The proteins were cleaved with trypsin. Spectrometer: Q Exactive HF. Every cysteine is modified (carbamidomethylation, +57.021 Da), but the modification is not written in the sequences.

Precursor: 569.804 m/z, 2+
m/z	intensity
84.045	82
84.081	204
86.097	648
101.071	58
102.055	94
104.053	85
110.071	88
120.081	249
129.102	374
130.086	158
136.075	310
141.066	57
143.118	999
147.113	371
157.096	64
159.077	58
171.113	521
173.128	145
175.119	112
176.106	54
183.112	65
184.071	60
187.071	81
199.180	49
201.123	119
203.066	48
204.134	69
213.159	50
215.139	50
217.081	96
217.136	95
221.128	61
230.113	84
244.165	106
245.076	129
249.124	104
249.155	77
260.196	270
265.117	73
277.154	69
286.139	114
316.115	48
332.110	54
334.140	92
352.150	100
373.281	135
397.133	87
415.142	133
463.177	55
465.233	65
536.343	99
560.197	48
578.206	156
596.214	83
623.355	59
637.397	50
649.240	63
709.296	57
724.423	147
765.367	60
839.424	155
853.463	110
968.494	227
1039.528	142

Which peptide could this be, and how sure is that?
VADESTYIIK (confidence 99%)

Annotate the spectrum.
84.05  E-18 immonium
84.08  K-17 immonium
86.10  L/I immonium
102.06  E immonium
129.10  y1-18
130.09  y1-17
136.08  Y immonium
143.12  a2
147.11  y1
159.08  AD-28 internal
171.11  b2
187.07  AD internal
217.08  ES internal
245.08  DE internal
260.20  y2
265.12  TY internal
277.15  YI internal
286.14  b3
316.12  ADE internal
332.11  DES internal
334.14  STY-18 internal
352.15  STY internal
373.28  y3
465.23  STYI internal
536.34  y4
637.40  y5
724.42  y6
853.46  y7
968.49  y8
1039.53  y9

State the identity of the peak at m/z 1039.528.
Peak m/z 1039.528 -> y9: the last 9 residues (ADESTYIIK), charge 1+.

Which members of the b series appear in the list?
b2 and b3.